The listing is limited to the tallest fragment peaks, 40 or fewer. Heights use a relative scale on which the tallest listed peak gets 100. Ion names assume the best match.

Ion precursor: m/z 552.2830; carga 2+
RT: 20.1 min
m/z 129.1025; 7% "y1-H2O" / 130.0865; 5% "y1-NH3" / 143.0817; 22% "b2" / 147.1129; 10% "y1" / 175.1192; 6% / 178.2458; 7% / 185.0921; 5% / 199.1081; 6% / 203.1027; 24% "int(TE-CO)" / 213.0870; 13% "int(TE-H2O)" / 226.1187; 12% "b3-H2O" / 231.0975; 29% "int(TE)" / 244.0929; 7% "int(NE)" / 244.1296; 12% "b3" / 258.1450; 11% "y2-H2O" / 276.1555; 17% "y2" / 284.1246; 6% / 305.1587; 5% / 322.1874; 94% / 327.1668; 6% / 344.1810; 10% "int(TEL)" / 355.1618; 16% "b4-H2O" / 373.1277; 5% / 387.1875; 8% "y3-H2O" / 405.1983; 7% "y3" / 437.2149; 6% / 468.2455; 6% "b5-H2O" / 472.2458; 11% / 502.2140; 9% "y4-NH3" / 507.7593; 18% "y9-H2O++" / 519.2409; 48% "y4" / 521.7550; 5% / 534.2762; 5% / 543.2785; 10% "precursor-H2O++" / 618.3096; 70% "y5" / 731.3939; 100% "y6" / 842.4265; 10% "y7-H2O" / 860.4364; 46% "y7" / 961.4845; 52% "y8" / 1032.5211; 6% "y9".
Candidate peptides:
- AATELVNEEK - high, 99%
Modified residues: none
Chemical formula: C46H78N12O19
Theoretical neutral mass: 1102.5506 Da
Precursor error: +0.8 ppm
Intensity explained: 78%
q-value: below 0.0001
Taxon: Moorella thermoacetica
Observed mass: 1102.551 Da

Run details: Source species: Moorella thermoacetica ATCC 39073. Recorded for this sample: strain: ATCC 39073. Protease used: trypsin. Instrument = Orbitrap Fusion Lumos; fragmentation = HCD.